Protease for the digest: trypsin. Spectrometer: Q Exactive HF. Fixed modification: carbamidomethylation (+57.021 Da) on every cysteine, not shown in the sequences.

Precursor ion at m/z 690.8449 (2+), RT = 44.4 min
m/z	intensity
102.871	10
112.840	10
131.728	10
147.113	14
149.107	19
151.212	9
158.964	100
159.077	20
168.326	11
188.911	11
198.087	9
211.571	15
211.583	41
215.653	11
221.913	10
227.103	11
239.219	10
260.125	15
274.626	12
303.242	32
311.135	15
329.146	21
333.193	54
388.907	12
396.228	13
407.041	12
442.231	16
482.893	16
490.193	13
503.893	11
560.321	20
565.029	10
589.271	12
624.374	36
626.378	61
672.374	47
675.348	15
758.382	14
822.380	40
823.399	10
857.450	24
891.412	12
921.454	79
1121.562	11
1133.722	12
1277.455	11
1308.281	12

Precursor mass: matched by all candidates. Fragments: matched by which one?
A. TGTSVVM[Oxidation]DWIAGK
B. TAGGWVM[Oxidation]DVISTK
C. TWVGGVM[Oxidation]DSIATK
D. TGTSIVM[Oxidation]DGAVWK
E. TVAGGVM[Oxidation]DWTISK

(D)

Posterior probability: 0.99
Assignments:
147.11 → y1
333.19 → y2
560.32 → y5
675.35 → y6
822.38 → y7
921.45 → y8
1121.56 → y10
159.08 → b2
260.13 → b3
758.38 → y7-CH4SO
857.45 → y8-CH4SO
329.15 → b4-H2O
442.23 → b5-H2O